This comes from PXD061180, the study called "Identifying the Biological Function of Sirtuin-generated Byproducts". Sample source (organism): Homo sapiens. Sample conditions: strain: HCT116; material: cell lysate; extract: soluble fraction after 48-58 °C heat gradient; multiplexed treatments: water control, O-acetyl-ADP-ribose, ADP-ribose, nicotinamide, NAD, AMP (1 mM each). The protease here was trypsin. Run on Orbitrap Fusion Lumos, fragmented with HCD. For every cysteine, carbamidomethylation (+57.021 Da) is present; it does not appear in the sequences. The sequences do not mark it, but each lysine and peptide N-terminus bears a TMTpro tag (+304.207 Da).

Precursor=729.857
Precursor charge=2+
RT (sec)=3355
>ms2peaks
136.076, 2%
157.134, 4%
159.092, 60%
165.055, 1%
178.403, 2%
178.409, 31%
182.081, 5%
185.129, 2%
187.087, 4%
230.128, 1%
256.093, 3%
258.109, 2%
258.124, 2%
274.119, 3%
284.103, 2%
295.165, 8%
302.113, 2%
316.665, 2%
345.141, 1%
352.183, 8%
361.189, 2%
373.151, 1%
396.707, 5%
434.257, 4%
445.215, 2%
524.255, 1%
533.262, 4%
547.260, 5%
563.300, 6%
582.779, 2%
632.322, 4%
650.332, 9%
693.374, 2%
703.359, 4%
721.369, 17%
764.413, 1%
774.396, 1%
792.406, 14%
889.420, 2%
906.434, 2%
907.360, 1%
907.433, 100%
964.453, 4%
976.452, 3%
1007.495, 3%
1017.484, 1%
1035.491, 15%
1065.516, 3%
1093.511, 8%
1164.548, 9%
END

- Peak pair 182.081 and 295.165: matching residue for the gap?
  Spacing 113.084 -> leucine or isoleucine (L/I), residue mass 113.084.

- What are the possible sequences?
  EESAADWALY (firm, 99%)

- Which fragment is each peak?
  y1 182.08, y2 295.17, b1 434.26, b2 563.30, b3 650.33, b4 721.37, b5 792.41, b6 907.43, b7 1093.51, b8 1164.55, b3-H2O 632.32, b4-H2O 703.36, b5-H2O 774.40, b6-H2O 889.42, a4 693.37, a5 764.41, a7 1065.52, int. AL-CO 157.13, int. AL 185.13, int. WA-CO 230.13, int. AAD 258.11, int. WA 258.12, int. DW-CO 274.12, int. DW 302.11, int. SAAD 345.14, int. ADW 373.15, imm. Y 136.08, imm. W 159.09

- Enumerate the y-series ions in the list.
  y1 and y2.

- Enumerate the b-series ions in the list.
  b1, b2, b3, b4, b5, b6, b7 and b8.

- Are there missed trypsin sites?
  No missed sites.